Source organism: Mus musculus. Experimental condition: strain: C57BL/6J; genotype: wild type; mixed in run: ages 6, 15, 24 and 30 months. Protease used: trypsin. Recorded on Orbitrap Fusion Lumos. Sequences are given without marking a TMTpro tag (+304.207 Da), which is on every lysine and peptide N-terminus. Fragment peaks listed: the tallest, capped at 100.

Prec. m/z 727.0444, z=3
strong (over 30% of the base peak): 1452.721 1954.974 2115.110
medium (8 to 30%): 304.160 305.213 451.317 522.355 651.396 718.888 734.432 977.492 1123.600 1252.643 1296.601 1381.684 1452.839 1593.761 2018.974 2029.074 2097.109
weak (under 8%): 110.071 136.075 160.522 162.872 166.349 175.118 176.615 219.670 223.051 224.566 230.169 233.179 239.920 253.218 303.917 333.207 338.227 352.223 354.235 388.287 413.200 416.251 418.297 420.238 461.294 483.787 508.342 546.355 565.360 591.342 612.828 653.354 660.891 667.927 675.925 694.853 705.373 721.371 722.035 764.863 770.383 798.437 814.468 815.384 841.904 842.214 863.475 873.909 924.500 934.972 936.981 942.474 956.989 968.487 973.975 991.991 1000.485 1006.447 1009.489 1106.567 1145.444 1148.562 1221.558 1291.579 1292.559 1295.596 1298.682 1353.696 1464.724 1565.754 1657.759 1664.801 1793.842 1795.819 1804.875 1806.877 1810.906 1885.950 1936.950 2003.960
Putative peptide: LREQYEEEM(+15.99)EAK, 99%
Mods: oxidation on M9
Error: -0.5 ppm
Backbone bonds with an ion: 9 of 11
From protein: Myosin-6 (Myh6, Q02566)
Residues: 1345-1356
Protein's organism: Mus musculus
Fragment annotation: 136.075 imm(Y); 305.213 whole tag; 352.223 b3²⁺; 416.251 b4²⁺; 418.297 b1; 451.317 y1; 522.355 y2; 651.396 y3; 721.371 prec-NH3³⁺; 734.432 y4-CH4SO; 764.863 b9²⁺; 798.437 y4; 814.468 b4-NH3; 863.475 y5-CH4SO; 1106.567 b6-NH3; 1123.600 b6; 1252.643 b7; 1353.696 a8; 1381.684 b8; 1464.724 b9-CH4SO; 1593.761 b10-CH4SO; 1657.759 b10; 1664.801 b11-CH4SO